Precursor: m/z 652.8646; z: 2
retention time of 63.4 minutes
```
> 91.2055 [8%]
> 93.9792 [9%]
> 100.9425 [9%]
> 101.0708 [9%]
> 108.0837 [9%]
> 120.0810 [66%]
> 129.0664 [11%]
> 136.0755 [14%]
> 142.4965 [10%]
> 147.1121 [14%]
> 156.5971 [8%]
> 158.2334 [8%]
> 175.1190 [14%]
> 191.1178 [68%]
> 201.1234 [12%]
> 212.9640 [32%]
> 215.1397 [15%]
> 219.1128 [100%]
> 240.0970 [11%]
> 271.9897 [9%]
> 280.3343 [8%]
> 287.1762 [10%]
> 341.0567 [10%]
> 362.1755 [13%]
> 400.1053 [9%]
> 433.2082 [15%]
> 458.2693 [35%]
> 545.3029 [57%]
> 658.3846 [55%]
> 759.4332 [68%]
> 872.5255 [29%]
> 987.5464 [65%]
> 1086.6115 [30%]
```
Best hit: AFVDLTLSPSVR - very strong, 99%
Molecular formula: C59H97N15O18
Calculated monoisotopic mass: 1303.7136 Da
Error: +0.8 ppm
Matched intensity: 75%
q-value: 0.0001
Source protein: Solute carrier family 12 member 9 (SLC12A9, E1BLP2)
Protein positions: 596-607
Organism: Bos taurus
Neutral mass: 1303.715 Da
Residues whose order the peaks leave open: A1-F2, P9-V11
Assignments:
```
> 91.2055 [8%] = ?
> 93.9792 [9%] = ?
> 100.9425 [9%] = ?
> 101.0708 [9%] = ?
> 108.0837 [9%] = ?
> 120.0810 [66%] = imm. F
> 129.0664 [11%] = ?
> 136.0755 [14%] = ?
> 142.4965 [10%] = ?
> 147.1121 [14%] = ?
> 156.5971 [8%] = ?
> 158.2334 [8%] = ?
> 175.1190 [14%] = y1
> 191.1178 [68%] = a2
> 201.1234 [12%] = internal LS
> 212.9640 [32%] = ?
> 215.1397 [15%] = internal LT
> 219.1128 [100%] = b2
> 240.0970 [11%] = ?
> 271.9897 [9%] = ?
> 280.3343 [8%] = ?
> 287.1762 [10%] = ?
> 341.0567 [10%] = ?
> 362.1755 [13%] = ?
> 400.1053 [9%] = ?
> 433.2082 [15%] = b4
> 458.2693 [35%] = y4
> 545.3029 [57%] = y5
> 658.3846 [55%] = y6
> 759.4332 [68%] = y7
> 872.5255 [29%] = y8
> 987.5464 [65%] = y9
> 1086.6115 [30%] = y10
```

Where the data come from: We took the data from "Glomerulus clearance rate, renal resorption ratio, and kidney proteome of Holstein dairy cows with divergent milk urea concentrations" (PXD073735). The sample derives from Bos taurus. The sample: strain: German Holstein; material: kidney cortex and medulla; medium: total mixed ration, 15% crude protein. Digestion enzyme: trypsin. Analysis was carried out on Q Exactive HF.